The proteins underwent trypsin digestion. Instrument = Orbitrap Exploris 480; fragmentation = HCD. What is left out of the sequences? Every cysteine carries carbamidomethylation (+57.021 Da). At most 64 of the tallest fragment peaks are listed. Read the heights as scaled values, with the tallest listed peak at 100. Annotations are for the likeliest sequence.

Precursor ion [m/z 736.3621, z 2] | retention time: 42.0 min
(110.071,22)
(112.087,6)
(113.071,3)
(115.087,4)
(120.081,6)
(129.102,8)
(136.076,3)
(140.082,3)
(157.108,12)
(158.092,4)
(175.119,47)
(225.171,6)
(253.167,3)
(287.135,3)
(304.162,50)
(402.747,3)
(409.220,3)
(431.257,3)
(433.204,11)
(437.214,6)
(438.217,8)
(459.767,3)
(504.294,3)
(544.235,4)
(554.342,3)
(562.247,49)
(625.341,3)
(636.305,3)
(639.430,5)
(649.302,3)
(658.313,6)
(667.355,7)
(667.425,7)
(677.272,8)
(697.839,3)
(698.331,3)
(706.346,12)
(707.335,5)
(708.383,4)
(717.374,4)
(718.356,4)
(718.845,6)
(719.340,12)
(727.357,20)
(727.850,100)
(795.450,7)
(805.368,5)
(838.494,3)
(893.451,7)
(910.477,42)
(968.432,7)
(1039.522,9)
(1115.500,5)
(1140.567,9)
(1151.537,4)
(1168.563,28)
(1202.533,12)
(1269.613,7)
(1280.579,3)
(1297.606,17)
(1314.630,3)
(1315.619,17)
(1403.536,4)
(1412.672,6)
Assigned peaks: y1 = 175.119, y2 = 304.162, y3 = 433.204, y4 = 562.247, y5 = 677.272, y6 = 805.368, y7 = 968.432, y8 = 1115.500, y9 = 1202.533, y10 = 1315.619, y10^2 = 658.313, b4 = 504.294, b5 = 667.355, b6 = 795.450, b7 = 910.477, b8 = 1039.522, b9 = 1168.563, b10 = 1297.606, b10^2 = 649.302, y1-H2O = 157.108, y1-NH3 = 158.092, y2-NH3 = 287.135, y4-H2O = 544.235, b2-NH3 = 253.167, b7-NH3 = 893.451, b9-NH3 = 1151.537, b10-NH3 = 1280.579, a9 = 1140.567, a10 = 1269.613, parent-H2O^2 = 727.357, parent-NH3^2 = 727.850, imm. R-NH3 = 112.087, imm. F = 120.081, imm. Y = 136.076
Peptide call: RLSFYKDEEER
Posterior probability: 99%
Modified residues: none
Molecular formula: C64H98N18O22
Calculated monoisotopic mass: 1470.7103 Da
Error: -0.4 ppm
Matched intensity: 77%
Neutral mass: 1470.710 Da